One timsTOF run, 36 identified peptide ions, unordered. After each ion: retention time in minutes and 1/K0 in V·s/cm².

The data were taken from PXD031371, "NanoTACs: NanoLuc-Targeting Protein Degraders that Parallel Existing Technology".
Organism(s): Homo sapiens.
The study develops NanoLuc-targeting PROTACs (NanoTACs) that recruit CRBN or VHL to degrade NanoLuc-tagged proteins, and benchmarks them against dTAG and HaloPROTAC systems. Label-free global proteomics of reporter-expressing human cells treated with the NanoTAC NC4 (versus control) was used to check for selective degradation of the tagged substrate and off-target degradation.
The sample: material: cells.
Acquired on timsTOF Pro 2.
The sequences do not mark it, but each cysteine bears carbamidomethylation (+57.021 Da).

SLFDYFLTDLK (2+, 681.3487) RT 111.8 min; 1/K0 = 0.968
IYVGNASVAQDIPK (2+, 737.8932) RT 70.8 min; 1/K0 = 1.034
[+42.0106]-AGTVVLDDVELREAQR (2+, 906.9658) RT 89.5 min; 1/K0 = 1.134
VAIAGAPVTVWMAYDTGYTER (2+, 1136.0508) RT 103.0 min; 1/K0 = 1.214
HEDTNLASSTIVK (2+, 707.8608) RT 44.3 min; 1/K0 = 0.961
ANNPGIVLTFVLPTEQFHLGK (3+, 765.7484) RT 107.1 min; 1/K0 = 0.976
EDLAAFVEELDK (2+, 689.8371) RT 102.8 min; 1/K0 = 0.951
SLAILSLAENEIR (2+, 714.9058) RT 102.0 min; 1/K0 = 0.976
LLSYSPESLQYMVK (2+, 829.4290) RT 92.2 min; 1/K0 = 1.070
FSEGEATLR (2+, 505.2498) RT 44.9 min; 1/K0 = 0.815
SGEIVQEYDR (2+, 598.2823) RT 46.1 min; 1/K0 = 0.874
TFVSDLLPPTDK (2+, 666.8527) RT 88.3 min; 1/K0 = 0.953
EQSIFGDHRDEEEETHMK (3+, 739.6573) RT 46.5 min; 1/K0 = 0.907
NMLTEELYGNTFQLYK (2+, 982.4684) RT 101.7 min; 1/K0 = 1.140
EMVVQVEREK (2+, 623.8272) RT 40.4 min; 1/K0 = 0.918
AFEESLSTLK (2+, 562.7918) RT 64.6 min; 1/K0 = 0.874
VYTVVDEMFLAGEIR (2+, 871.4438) RT 105.2 min; 1/K0 = 1.083
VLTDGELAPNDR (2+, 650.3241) RT 52.5 min; 1/K0 = 0.918
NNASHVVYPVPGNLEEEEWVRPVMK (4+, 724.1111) RT 89.7 min; 1/K0 = 0.919
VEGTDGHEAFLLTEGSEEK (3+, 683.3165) RT 66.1 min; 1/K0 = 0.874
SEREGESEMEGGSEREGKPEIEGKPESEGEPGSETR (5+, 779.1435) RT 43.6 min; 1/K0 = 0.968
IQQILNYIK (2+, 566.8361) RT 77.2 min; 1/K0 = 0.887
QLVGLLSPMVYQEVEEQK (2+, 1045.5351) RT 100.9 min; 1/K0 = 1.184
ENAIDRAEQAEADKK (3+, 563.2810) RT 41.9 min; 1/K0 = 0.811
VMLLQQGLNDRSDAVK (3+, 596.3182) RT 65.5 min; 1/K0 = 0.843
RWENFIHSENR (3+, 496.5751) RT 48.8 min; 1/K0 = 0.779
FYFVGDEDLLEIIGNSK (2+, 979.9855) RT 111.7 min; 1/K0 = 1.093
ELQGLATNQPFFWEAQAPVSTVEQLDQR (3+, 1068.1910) RT 108.5 min; 1/K0 = 1.044
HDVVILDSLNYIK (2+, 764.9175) RT 91.2 min; 1/K0 = 1.030
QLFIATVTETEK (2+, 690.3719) RT 77.1 min; 1/K0 = 0.969
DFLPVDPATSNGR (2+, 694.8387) RT 76.5 min; 1/K0 = 0.926
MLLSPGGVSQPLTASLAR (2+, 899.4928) RT 92.6 min; 1/K0 = 1.098
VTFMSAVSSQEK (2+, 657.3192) RT 62.2 min; 1/K0 = 0.920
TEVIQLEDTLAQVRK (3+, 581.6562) RT 82.5 min; 1/K0 = 0.837
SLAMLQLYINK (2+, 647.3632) RT 93.4 min; 1/K0 = 0.949
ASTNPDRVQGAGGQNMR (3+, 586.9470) RT 34.7 min; 1/K0 = 0.789